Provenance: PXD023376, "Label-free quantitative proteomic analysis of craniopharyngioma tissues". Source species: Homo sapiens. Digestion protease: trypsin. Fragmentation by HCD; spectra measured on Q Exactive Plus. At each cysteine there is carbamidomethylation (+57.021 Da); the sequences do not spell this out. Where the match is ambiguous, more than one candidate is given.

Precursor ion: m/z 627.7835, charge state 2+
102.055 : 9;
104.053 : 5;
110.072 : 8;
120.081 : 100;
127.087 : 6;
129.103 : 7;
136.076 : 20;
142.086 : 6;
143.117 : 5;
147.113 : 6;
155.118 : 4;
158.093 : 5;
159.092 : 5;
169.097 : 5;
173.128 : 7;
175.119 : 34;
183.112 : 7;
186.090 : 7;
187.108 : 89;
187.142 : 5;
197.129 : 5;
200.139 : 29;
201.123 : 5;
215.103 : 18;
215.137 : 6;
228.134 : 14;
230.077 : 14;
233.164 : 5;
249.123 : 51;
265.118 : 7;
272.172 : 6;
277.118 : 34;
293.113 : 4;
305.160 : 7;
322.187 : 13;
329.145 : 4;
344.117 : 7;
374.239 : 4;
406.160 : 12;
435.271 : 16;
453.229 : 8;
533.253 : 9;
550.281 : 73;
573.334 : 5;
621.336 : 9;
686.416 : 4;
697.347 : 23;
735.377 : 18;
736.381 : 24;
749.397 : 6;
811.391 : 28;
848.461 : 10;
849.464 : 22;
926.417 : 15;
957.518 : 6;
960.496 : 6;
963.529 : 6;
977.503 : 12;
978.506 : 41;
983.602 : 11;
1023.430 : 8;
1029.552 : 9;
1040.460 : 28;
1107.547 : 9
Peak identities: 175.119 (y1) | 322.187 (y2) | 453.229 (y3) | 550.281 (y4) | 697.347 (y5) | 811.391 (y6) | 926.417 (y7) | 1040.460 (y8) | 215.103 (b2) | 329.145 (b3) | 158.093 (y1-NH3) | 305.160 (y2-NH3) | 533.253 (y4-NH3) | 1023.430 (y8-NH3) | 187.108 (a2) | 230.077 (internal ND) | 344.117 (internal NDN) | 104.053 (immonium M) | 120.081 (immonium F)
Possible peptides:
  DVNDNFPMFR (high)
PTMs: none
Precursor error: +2.0 ppm
Explained intensity: 49%
Cleavages seen: 8 of 9
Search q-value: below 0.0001
Source protein: Desmoglein-3 (DSG3, P32926)
Location: 259-268
Protein's organism: Homo sapiens
Precursor neutral mass: 1253.552 Da
Likely co-fragmented peptide: FEELNADLFR (2+), giving 277.118 (b2) | 406.160 (b3) | 435.271 (y3) | 621.336 (y5) | 735.377 (y6) | 848.461 (y7) | 977.503 (y8)